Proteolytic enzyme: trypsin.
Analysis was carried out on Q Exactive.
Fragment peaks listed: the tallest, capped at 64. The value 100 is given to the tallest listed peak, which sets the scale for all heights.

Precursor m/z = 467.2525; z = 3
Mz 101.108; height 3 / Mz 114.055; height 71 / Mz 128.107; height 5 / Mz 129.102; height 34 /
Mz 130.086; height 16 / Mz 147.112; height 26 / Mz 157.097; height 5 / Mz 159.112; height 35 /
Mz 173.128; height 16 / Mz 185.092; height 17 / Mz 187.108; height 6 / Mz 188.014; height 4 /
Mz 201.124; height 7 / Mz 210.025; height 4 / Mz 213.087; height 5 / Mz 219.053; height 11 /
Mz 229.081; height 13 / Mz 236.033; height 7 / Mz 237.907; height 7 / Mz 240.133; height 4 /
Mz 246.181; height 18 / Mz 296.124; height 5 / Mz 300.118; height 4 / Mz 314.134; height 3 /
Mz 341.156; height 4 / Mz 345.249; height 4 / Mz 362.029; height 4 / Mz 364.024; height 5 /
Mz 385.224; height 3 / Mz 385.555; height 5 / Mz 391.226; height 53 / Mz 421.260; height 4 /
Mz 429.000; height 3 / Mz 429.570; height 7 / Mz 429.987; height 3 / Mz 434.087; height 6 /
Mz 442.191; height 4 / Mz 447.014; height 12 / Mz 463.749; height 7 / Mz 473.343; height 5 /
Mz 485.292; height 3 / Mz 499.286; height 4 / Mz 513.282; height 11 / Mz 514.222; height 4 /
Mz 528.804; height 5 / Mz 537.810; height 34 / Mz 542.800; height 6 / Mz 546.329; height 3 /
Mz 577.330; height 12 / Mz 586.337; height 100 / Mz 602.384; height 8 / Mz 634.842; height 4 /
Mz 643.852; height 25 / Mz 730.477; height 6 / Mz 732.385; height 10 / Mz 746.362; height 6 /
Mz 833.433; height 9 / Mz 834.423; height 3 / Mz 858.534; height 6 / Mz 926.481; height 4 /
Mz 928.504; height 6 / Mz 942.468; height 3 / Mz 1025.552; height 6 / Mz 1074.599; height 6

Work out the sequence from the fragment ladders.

The precursor, m/z 467.2525 with charge state 3+, has neutral mass 1398.736 Da.

In the y series, reading runs from the C-terminus and begins at water plus a proton (19.018):
y1 147.112: +128.094 = K
y2 246.181: +99.069 = V
y3 345.249: +99.068 = V
y4 473.343: +128.094 = K
y5 602.384: +129.041 = E
y6 730.477: +128.093 = K
y7 858.534: +128.057 = Q
y9 1074.599: +216.065 = perhaps D + T, or E + S (order unknown)
Whole peptide (MH+) minus the last y ion: 325.14 = an unread stretch

b ladder as read from the N-terminus, with a proton (1.007) as the base:
b1 114.055: +113.048 = A with the terminal +42.01
b2 229.081: +115.026 = D

From b 229.081, y 1074.599 and the neutral mass: 97.07 = P

So far the sequence reads [Acetyl]-ADP[216.065 Da]QKEKVVK, with masses in place of the unread parts.

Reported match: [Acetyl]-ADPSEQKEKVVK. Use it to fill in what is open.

216.065: SE, 216.075 by calculation
The whole peptide comes to 1398.735 Da, against 1398.736 measured.

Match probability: 99%
Interpreted peaks:
ion	m/z
immonium K	101.108
b1	114.055
y1-H2O	129.102
y1-NH3	130.086
y1	147.112
int PS-CO	157.097
y3^2+	173.128
int PS	185.092
int DP	213.087
b2	229.081
y2	246.181
int PSE-H2O	296.124
int DPS	300.118
int PSE	314.134
y3	345.249
y10^3+	391.226
y7-NH3^2+	421.260
y11^3+	429.570
int PSEQ	442.191
y4	473.343
y8-H2O^2+	485.292
y9-H2O^2+	528.804
y9^2+	537.810
y10-H2O^2+	577.330
y10^2+	586.337
y5	602.384
y11-H2O^2+	634.842
y11^2+	643.852
y6	730.477
y7	858.534
y9	1074.599